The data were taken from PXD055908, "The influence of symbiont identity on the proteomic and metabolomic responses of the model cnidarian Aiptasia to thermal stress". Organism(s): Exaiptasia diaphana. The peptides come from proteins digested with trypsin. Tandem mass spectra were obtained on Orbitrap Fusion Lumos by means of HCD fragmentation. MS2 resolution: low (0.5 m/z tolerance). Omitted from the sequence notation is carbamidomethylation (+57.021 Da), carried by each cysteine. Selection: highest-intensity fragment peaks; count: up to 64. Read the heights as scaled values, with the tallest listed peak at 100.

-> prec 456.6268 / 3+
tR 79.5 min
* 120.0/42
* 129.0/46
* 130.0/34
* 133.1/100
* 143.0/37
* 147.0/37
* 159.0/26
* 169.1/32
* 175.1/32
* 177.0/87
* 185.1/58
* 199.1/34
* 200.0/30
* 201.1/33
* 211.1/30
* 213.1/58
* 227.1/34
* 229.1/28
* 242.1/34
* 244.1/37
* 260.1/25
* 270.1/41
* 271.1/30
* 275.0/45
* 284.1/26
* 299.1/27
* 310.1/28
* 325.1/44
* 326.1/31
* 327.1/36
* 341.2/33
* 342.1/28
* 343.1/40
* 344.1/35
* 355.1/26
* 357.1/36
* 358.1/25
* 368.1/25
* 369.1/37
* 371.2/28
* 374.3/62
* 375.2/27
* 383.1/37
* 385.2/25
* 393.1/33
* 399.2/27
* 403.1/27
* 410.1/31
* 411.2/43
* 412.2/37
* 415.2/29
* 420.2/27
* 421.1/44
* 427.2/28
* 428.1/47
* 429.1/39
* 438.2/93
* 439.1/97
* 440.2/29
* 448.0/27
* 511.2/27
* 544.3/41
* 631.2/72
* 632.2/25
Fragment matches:
439.1 b4
631.2 y7
374.3 y4
213.1 b2
185.1 a2
129.0 y1-H2O
275.0 y3
544.3 y6
147.0 y1
369.1 b8²⁺
440.2 b4 isotope
632.2 y7 isotope
Rank 1: VLILGAGLSGIVAGK (0.99)
Mods: none | Formula: C63H114N16O17 | Calculated monoisotopic mass: 1366.8548 Da | Mass error: +2.8 ppm | Cleavages seen: 7 of 14 | Observed mass: 1366.859 Da